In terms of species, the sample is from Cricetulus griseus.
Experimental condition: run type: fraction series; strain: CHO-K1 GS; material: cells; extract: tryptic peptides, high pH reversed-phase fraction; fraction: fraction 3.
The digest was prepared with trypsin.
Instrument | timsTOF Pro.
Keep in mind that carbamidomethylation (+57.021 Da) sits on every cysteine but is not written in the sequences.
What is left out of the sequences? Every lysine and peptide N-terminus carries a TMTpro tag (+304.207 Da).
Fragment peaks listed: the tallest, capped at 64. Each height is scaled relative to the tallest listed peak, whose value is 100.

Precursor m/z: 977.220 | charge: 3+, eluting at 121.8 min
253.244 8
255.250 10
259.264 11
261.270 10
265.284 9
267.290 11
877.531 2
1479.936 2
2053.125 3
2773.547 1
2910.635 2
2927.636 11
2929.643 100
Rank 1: INEWASQTTDGKLPEVTK, 60%
Neutral mass: 2928.638 Da
Identified fragments:
ion	m/z
y5	877.531
y8	1479.936
b13	2053.125
parent	2929.643